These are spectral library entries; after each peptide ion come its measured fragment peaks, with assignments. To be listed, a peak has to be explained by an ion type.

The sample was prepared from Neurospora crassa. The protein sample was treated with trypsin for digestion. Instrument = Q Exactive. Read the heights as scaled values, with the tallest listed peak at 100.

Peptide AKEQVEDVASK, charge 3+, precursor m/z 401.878
[101.072,9] [immonium Q] [102.056,20] [immonium E] [129.103,100] [y(1)-18] [130.086,20] [y(1)-17] [147.113,27] [y(1)] [183.113,3] [b(2)-17] [200.140,8] [b(2)] [216.135,7] [y(2)-18]
[234.146,16] [y(2)] [305.183,18] [y(3)] [311.173,9] [b(3)-18] [404.252,3] [y(4)] [457.241,8] [b(4)] [519.278,11] [y(5)] [648.316,3] [y(6)]
Estimated confidence: 99%

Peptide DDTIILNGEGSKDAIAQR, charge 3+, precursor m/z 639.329
[101.071,11] [immonium Q] [172.073,14] [int NG] [175.119,56] [y(1)] [187.071,10] [int GE] [187.144,39] [int TI-28] [199.181,56] [int II-28] [203.067,30] [a(2)] [215.140,19] [int TI]
[227.176,30] [int II] [228.135,12] [int LN] [231.062,60] [b(2)] [285.156,11] [int LNG] [301.115,11] [int NGE] [303.178,14] [y(2)] [304.115,14] [a(3)] [314.099,100] [b(3)-18]
[332.109,90] [b(3)] [374.216,41] [y(3)] [427.183,30] [b(4)-18] [445.191,13] [b(4)] [473.258,14] [y(9)^2+] [487.299,19] [y(4)] [558.340,58] [y(5)] [566.294,33] [y(11)^2+]
[614.802,20] [y(12)-17^2+] [623.314,61] [y(12)^2+] [671.339,14] [y(13)-17^2+] [673.365,57] [y(6)] [679.853,48] [y(13)^2+] [736.398,35] [y(14)^2+] [801.461,17] [y(7)] [888.496,18] [y(8)]
[945.511,62] [y(9)] [1131.579,30] [y(11)] [1245.621,22] [y(12)]
Estimated confidence: 99%

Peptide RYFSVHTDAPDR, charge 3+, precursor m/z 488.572
[110.072,72] [immonium H] [112.087,10] [immonium R-17] [120.081,3] [immonium F] [136.076,3] [immonium Y] [157.109,4] [y(1)-18] [158.093,16] [y(1)-17] [169.098,3] [int AP] [175.119,100] [y(1)]
[370.174,9] [y(3)-17] [387.198,9] [y(3)] [395.701,3] [b(6)^2+] [397.180,5] [y(7)-18^2+] [458.235,32] [y(4)] [467.243,3] [b(3)] [494.735,3] [b(8)-18^2+] [536.260,4] [b(4)-18]
[539.265,3] [b(9)^2+] [554.273,18] [b(4)] [573.263,8] [y(5)] [625.345,36] [a(5)] [636.317,2] [b(5)-17] [653.343,23] [b(5)] [674.309,13] [y(6)]
Estimated confidence: 99%